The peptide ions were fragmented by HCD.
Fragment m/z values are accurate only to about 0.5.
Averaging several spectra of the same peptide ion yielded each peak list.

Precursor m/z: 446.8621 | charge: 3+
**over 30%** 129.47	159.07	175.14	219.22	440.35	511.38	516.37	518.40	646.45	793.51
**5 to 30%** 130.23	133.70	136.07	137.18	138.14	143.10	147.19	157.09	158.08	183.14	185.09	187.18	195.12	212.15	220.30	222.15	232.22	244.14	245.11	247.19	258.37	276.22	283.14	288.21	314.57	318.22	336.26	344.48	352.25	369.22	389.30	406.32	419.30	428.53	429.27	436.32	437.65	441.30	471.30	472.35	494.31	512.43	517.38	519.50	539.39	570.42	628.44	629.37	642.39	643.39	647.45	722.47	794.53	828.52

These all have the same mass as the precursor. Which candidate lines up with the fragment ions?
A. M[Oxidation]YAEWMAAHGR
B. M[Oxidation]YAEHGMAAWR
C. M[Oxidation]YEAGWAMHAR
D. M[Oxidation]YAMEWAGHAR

A: M[Oxidation]YAEWMAAHGR. The b and y ions that match come to 9 for A, 3 for B, 4 for C and 6 for D.

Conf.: 85%
Next best: MYAEWM[Oxidation]AAHGR (confidence 10%)
Peak identities under the best match: 136.07: immonium Y, 159.07: immonium W, 175.14: y1, 232.22: y2, 283.14: a2, 352.25: y3-NH3, 369.22: y3, 440.35: y4, 441.30: y4 isotope, 511.38: y5, 512.43: y5 isotope, 642.39: y6, 643.39: y6 isotope, 828.52: y7 or b6